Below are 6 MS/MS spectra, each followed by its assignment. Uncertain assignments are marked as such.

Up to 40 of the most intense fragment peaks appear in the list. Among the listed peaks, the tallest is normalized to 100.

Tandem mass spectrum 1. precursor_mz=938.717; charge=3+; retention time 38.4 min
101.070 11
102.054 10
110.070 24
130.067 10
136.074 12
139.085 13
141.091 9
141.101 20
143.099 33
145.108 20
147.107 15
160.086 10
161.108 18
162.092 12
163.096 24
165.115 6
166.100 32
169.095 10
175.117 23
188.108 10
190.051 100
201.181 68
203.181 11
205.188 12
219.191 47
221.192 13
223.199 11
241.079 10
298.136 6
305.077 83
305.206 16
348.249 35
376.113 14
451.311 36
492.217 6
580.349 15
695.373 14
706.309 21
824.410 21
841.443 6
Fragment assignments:
451.311 → y1 +K[iTRAQ8plex]
580.349 → y2 +E
695.373 → y3 +D
190.051 → b1 +[Acetyl]-M[Oxidation]
305.077 → b2 +D
376.113 → b3 +A
241.079 → b2-CH4SO
298.136 → int PAE
492.217 → int PAEGH
102.054 → Imm-E
110.070 → Imm-H
305.206 → whole tag
Proposed peptide: [Acetyl]-M[Oxidation]DAPAEGHVDPES[Phospho]C[Carbamidomethyl]NEIEDEK[iTRAQ8plex] (90%)

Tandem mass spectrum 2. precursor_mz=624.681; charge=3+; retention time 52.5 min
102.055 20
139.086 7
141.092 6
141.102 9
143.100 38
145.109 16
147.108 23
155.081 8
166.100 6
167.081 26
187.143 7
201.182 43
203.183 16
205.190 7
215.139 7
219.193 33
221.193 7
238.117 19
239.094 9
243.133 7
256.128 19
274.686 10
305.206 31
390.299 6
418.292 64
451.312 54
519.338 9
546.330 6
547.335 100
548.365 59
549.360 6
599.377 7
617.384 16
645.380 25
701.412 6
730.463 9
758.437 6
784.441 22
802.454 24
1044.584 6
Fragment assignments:
451.312 → y1 +K[iTRAQ8plex]
548.365 → y2 +P
274.686 → y2++
418.292 → b1 +[iTRAQ8plex]-L
547.335 → b2 +E
701.412 → b4 +PG
802.454 → b5 +T
1044.584 → b7 +LE
617.384 → y3-H3PO4
730.463 → y4-H3PO4
784.441 → b5-H2O
390.299 → a1
519.338 → a2
155.081 → int PG
187.143 → int TL-CO
215.139 → int TL
238.117 → int PGT-H2O
243.133 → int LE
256.128 → int PGT
102.055 → Imm-E
Proposed peptide: [iTRAQ8plex]-LEPGTLELS[Phospho]PK[iTRAQ8plex] (99%)

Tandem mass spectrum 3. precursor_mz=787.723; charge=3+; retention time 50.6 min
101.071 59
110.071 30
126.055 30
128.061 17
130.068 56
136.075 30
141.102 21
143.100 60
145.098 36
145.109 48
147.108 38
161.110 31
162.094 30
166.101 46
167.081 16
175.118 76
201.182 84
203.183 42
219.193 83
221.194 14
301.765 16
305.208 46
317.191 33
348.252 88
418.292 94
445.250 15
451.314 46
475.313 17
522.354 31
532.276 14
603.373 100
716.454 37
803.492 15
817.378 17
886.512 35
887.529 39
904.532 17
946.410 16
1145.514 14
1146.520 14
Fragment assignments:
175.118 → y1 +R
317.191 → y3 +AA
445.250 → y4 +Q
532.276 → y5 +S
418.292 → b1 +[iTRAQ8plex]-I
475.313 → b2 +G
603.373 → b3 +Q
716.454 → b4 +L
803.492 → b5 +S
904.532 → b6 +T
817.378 → y8-H3PO4
946.410 → y9-H3PO4
1145.514 → y11-H3PO4
886.512 → b6-H2O
101.071 → Imm-Q
305.208 → whole tag
1146.520 → y11-H3PO4 13C
Proposed peptide: [iTRAQ8plex]-IGQLSTITAQESS[Phospho]ESQAAR (50%) / [iTRAQ8plex]-IGQLSTITAQES[Phospho]SESQAAR (40%) / [iTRAQ8plex]-IGQLSTITAQESSES[Phospho]QAAR (5%)
Localization is not certain.

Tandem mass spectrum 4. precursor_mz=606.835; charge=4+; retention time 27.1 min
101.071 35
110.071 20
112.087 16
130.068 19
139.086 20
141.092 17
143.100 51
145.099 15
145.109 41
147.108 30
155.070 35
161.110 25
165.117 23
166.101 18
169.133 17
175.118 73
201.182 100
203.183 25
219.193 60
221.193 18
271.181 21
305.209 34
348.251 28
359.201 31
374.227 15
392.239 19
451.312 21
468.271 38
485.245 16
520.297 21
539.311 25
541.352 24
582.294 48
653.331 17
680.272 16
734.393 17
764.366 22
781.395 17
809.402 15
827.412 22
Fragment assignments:
175.118 → y1 +R
541.352 → y4 +PLR
271.181 → y4++
392.239 → b1 +[iTRAQ8plex]-S
520.297 → b2 +Q
734.393 → b4 +VD
101.071 → Imm-Q
112.087 → Imm-R-NH3
305.209 → whole tag
Proposed peptide: [iTRAQ8plex]-SQVDEK[iTRAQ8plex]PQS[Phospho]PVPLRR (90%)

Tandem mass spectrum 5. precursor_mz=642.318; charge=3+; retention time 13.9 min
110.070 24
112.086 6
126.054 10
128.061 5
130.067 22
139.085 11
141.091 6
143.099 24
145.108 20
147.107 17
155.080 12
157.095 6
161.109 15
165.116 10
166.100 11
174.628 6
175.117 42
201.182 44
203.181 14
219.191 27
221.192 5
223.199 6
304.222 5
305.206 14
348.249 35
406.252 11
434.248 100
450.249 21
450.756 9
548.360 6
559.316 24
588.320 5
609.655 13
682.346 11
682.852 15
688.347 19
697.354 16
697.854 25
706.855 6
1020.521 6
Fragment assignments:
175.117 → y1 +R
559.316 → y5
450.249 → y8++ +PSR
434.248 → b1 +[iTRAQ8plex]-E
588.320 → b3 +PG
697.354 → y14-H3PO4++
406.252 → a1
609.655 → p-H3PO4+++
112.086 → Imm-R-NH3
305.206 → whole tag
697.854 → y14-H3PO4++ 13C
Proposed peptide: [iTRAQ8plex]-EPGPSSS[Phospho]PSRPVSTR (55%) / [iTRAQ8plex]-EPGPS[Phospho]SSPSRPVSTR (15%) / [iTRAQ8plex]-EPGPSS[Phospho]SPSRPVSTR (15%)
Localization is not certain.

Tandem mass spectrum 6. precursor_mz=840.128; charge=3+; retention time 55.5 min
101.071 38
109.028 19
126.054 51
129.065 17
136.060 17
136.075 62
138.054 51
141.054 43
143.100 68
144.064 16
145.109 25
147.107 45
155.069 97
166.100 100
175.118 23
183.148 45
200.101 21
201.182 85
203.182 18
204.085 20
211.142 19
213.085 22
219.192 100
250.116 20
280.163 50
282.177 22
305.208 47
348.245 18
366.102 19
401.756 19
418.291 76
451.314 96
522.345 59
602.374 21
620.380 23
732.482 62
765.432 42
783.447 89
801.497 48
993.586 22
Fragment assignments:
451.314 → y1 +K[iTRAQ8plex]
522.345 → y2 +A
732.482 → y4 +PL
418.291 → b1 +[iTRAQ8plex]-L
620.380 → b3 +TT
783.447 → b4 +Y
993.586 → b6 +PL
801.497 → y5-H3PO4
602.374 → b3-H2O
765.432 → b4-H2O
200.101 → int AGA
282.177 → int PLA
366.102 → int PTS[Phospho]
101.071 → Imm-Q
136.075 → Imm-Y
305.208 → whole tag
Proposed peptide: [iTRAQ8plex]-LTTYPLAGAQTPTS[Phospho]PLAK[iTRAQ8plex] (80%) / [iTRAQ8plex]-LTTYPLAGAQT[Phospho]PTSPLAK[iTRAQ8plex] (5%)
Localization is not certain.

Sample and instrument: Organism(s): Drosophila melanogaster. Recorded for this sample: material: male reproductive system (testis, accessory gland, ejaculatory duct, ejaculatory bulb); extract: TiO2 phosphopeptide enrichment; mixed conditions: Wolbachia wMel-infected and uninfected males, 3 replicates each. enzyme=trypsin. The mass spectrometer used was Q Exactive HF, with HCD as the fragmentation method.